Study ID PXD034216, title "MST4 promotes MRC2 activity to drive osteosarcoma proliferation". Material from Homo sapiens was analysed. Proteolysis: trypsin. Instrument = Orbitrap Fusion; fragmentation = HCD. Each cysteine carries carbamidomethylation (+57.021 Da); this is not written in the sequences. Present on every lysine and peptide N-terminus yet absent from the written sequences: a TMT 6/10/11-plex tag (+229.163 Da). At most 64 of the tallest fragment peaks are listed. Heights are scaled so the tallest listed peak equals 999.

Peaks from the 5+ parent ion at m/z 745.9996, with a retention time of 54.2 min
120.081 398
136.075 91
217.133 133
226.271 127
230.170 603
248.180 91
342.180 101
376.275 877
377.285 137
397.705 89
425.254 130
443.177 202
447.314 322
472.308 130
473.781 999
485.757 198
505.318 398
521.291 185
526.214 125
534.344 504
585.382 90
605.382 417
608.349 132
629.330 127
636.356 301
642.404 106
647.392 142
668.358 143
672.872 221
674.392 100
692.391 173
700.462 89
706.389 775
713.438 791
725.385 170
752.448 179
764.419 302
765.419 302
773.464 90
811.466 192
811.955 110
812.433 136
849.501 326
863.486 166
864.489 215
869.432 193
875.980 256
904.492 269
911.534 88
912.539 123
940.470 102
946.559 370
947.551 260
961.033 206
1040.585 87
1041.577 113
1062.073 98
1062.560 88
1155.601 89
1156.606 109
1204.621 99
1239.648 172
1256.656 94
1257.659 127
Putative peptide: FSGFGSGAGGKPLEGLSN[+0.9840]GNNITSAPPFASAK
Certainty: fair
Close rivals: FSGFGSGAGGKPLEGLSNGNN[+0.9840]ITSAPPFASAK, speculative; FSGFGSGAGGKPLEGLSNGN[+0.9840]NITSAPPFASAK, speculative
The peaks do not settle the modification site.
From protein: Nuclear pore complex protein Nup50 (NUP50, Q9UKX7) | Residues: 73-104 | Measured neutral mass: 3724.962 Da
Peak assignments, taking the likeliest candidate:
120.081 398 imm. F
136.075 91 ?
217.133 133 ?
226.271 127 ?
230.170 603 intact tag
248.180 91 ?
342.180 101 internal PPF
376.275 877 y1
377.285 137 ?
397.705 89 ?
425.254 130 y6++
443.177 202 ?
447.314 322 y2
472.308 130 internal GGK
473.781 999 y7++
485.757 198 ?
505.318 398 ?
521.291 185 b3
526.214 125 ?
534.344 504 y3
585.382 90 ?
605.382 417 y4
608.349 132 ?
629.330 127 ?
636.356 301 ?
642.404 106 ?
647.392 142 ?
668.358 143 b4
672.872 221 ?
674.392 100 ?
692.391 173 ?
700.462 89 ?
706.389 775 b11++
713.438 791 ?
725.385 170 b5
752.448 179 y5
764.419 302 ?
765.419 302 y13-NH3++
773.464 90 ?
811.466 192 b13++
811.955 110 ?
812.433 136 ?
849.501 326 y6
863.486 166 ?
864.489 215 ?
869.432 193 b7
875.980 256 b14++
904.492 269 b15++
911.534 88 ?
912.539 123 ?
940.470 102 b8
946.559 370 y7
947.551 260 ?
961.033 206 b16++
1040.585 87 ?
1041.577 113 ?
1062.073 98 b18++
1062.560 88 ?
1155.601 89 ?
1156.606 109 ?
1204.621 99 b21++
1239.648 172 ?
1256.656 94 ?
1257.659 127 ?